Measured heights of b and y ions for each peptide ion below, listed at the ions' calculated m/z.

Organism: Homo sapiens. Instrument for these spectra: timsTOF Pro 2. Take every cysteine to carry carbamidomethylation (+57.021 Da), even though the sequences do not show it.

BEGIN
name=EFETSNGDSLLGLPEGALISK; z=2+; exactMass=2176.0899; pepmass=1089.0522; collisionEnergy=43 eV
   Ion m/z     I(rel)        Ion
================================
   234.145         73         y2
   406.161         55         b3
   460.313         68         y4
   507.209         80         b4
   588.372         62         y6
   708.284         40         b6
   814.467        100         y8
   880.332         27         b8
   927.551         44         y9
   984.572         32        y10
  1097.656         62        y11
  1193.532         18        b11
END

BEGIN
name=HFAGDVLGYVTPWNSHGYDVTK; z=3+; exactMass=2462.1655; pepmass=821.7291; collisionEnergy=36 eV
   Ion m/z     I(rel)        Ion
================================
   285.135         76         b2
   347.229         25         y3
   399.201         35       b8++
   462.256          5         y4
   480.732         59       b9++
   510.741         29       y9++
   528.220         26         b5
   530.267         39      b10++
   580.790         37      b11++
   603.781         39      y10++
   627.289         49         b6
   652.307         51      y11++
   682.341         34         y6
   702.831        100      y12++
   740.373         35         b7
   797.394         25         b8
   819.400         26         y7
   833.897         38      y14++
   891.423         40      b16++
   906.432         25         y8
   918.949         15      y16++
   960.457         39         b9
  1020.474         29         y9
  1025.997         23      y18++
  1054.508         10      y19++
  1058.979         29      b19++
  1059.526         11        b10
  1090.026         50      y20++
  1108.513         39      b20++
  1160.573         19        b11
  1163.561         33      y21++
  1206.554         20        y10
  1303.607         32        y11
  1443.706         22        b13
END

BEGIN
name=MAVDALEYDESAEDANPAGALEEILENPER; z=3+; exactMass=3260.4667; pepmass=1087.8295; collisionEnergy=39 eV
   Ion m/z     I(rel)        Ion
================================
   302.153        100         b3
   401.214         39         y3
   417.180         35         b4
   488.217         23         b5
   515.257         66         y4
   644.300         47         y5
   685.352         69      y12++
   730.344         25         b7
   757.384         60         y6
   769.396         46      y14++
   870.468         21         y7
   893.407         14         b8
   919.450         45      y17++
   999.511         26         y8
  1063.006         48      y20++
  1127.527         34      y21++
  1128.553         14         y9
  1137.477         23        b10
  1241.637         29        y10
  1266.572         39      y23++
  1424.589         45        b13
END

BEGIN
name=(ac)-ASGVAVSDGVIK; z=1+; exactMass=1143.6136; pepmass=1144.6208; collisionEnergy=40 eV
   Ion m/z     I(rel)        Ion
================================
   416.287         79         y4
   428.214        100         b5
   527.282         39         b6
   717.414         57         y7
   786.363         82         b9
   788.451         12         y8
  1031.573         81        y11
END

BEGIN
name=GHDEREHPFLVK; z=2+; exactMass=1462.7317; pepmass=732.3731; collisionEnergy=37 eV
   Ion m/z     I(rel)        Ion
================================
   310.115        100         b3
   359.265         42         y3
   506.334         29         y4
   595.258         18         b5
   603.386         56         y5
   724.301         43         b6
   861.360         38         b7
   958.413         57         b8
  1025.589         37         y8
  1154.632         39         y9
  1218.565         34        b10
END

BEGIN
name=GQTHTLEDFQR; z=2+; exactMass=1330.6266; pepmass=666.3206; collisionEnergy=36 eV
   Ion m/z     I(rel)        Ion
================================
   287.135         27         b3
   303.178         43         y2
   424.194         20         b4
   450.246         60         y3
   525.242         49         b5
   565.273         58         y4
   638.326         18         b6
   694.315         41         y5
   767.368         26         b7
   807.400         86         y6
   882.395         47         b8
   908.447        100         y7
  1029.464         25         b9
  1045.506         50         y8
  1146.554         31         y9
  1157.522         10        b10
END

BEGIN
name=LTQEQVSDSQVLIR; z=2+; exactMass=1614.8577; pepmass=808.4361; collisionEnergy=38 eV
   Ion m/z     I(rel)        Ion
================================
   288.203         55         y2
   343.198         33         b3
   401.287         56         y3
   472.240         53         b4
   500.355         21         y4
   600.299         37         b5
   628.414         38         y5
   699.367         25         b6
   715.446         20         y6
   786.399         65         b7
   830.473         29         y7
   917.505        100         y8
  1016.573         69         y9
  1144.632         33        y10
  1273.675         22        y11
  1328.669         37        b12
  1441.753          6        b13
END

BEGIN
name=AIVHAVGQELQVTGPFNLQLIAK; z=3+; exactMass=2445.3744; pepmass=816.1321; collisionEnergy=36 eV
   Ion m/z     I(rel)        Ion
================================
   284.197         33         b3
   331.234         22         y3
   388.724         37       b8++
   421.256         66         b4
   444.318         12         y4
   453.246         41       b9++
   492.293        100         b5
   509.788         30      b10++
   522.316         28       y9++
   550.827         56      y10++
   572.377         26         y5
   573.817         61      b11++
   591.361         50         b6
   601.351         45      y11++
   623.351         64      b12++
   648.383         37         b7
   650.885         33      y12++
   673.875         45      b13++
   685.461         33         y6
   702.386         34      b14++
   714.914         49      y13++
   776.441         29         b8
   799.504         14         y7
   905.484         82         b9
   938.010         28      b18++
   946.572         35         y8
  1018.568         33        b10
  1043.625         40         y9
  1058.581         31      b20++
  1100.646         24        y10
  1146.627         66        b11
  1201.694         58        y11
  1245.695         19        b12
  1300.762         18        y12
  1346.743          6        b13
  1428.821         24        y13
END

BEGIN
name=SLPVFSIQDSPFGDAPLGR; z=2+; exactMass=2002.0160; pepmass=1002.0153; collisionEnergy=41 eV
   Ion m/z     I(rel)        Ion
================================
   397.245         74         b4
   442.277         59         y4
   513.314        100         y5
   544.313         47         b5
   628.341         49         y6
   631.345         77         b6
   685.363         76         y7
   929.484         27         y9
   987.515         13         b9
  1016.516         42        y10
  1131.543         23        y11
  1259.601         38        y12
  1459.718         42        y14
  1561.753         55        b15
END

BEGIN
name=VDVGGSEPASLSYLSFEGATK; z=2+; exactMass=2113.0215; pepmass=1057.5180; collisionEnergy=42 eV
   Ion m/z     I(rel)        Ion
================================
   371.193        100         b4
   376.219         54         y4
   505.262         64         y5
   515.246         55         b6
   644.289         94         b7
   652.330         18         y6
   739.362         88         y7
   741.341         37         b8
   812.378         77         b9
   852.446         60         y8
   899.411         32        b10
  1102.542         31        y10
  1215.626         41        y11
  1262.590         31        b13
  1302.658         19        y12
  1373.695         37        y13
  1470.747         64        y14
END

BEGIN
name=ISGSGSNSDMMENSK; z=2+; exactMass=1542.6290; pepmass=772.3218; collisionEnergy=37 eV
   Ion m/z     I(rel)        Ion
================================
   345.177         87         b4
   348.188        100         y3
   477.230         57         y4
   608.271         32         y5
   739.311         39         y6
   854.338         58         y7
   936.373         31        b10
   941.370         68         y8
  1055.413         43         y9
  1142.445         46        y10
  1196.456         49        b12
  1199.467         44        y11
  1286.499         45        y12
  1343.520         29        y13
  1430.552         54        y14
END

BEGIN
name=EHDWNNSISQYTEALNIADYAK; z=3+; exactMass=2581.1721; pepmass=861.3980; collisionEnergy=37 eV
   Ion m/z     I(rel)        Ion
================================
   267.109         59         b2
   381.213         23         y3
   382.136         43         b3
   442.170         81       b7++
   496.240         43         y4
   542.228         84       b9++
   567.277         29         y5
   568.215         71         b4
   606.257        100      b10++
   680.361         44         y6
   682.258         42         b5
   686.343         83      y12++
   687.789         64      b11++
   738.313         88      b12++
   750.372         38      y13++
   794.404         80         y7
   796.301         50         b6
   802.834         45      b13++
   838.353         43      b14++
   850.430         19      y15++
   883.333         64         b7
   907.488         62         y8
   978.525         67         y9
   996.417         48         b8
  1083.449         10         b9
  1101.490         37      b19++
  1107.568         69        y10
  1208.616         38        y11
  1211.508          9        b10
  1371.679         44        y12
  1475.619         47        b12
  1499.738          9        y13
END

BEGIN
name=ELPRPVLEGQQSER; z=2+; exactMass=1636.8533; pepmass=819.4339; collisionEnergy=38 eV
   Ion m/z     I(rel)        Ion
================================
   704.332        100         y6
   805.493         80         b7
   934.536         47         b8
  1119.616         71        b10
  1142.580         83        y10
  1247.674         47        b11
END

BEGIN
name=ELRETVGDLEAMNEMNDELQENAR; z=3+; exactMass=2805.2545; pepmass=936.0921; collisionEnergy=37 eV
   Ion m/z     I(rel)        Ion
================================
   360.199         70         y3
   489.242         28         y4
   571.788         91      b10++
   607.307         63      b11++
   610.272        100      y10++
   617.300         27         y5
   672.827         69      b12++
   728.394         48         b6
   729.848         84      b13++
   730.384         21         y6
   794.370         52      b14++
   797.335         64      y13++
   859.890         77      b15++
   900.442         48         b8
   974.425         83      b17++
  1013.526         57         b9
  1039.941         43      y18++
  1088.497         47         y9
  1095.488         62      b19++
  1142.569         30        b10
  1159.517         96      b20++
  1213.606         59        b11
  1219.537         27        y10
  1344.646         27        b12
END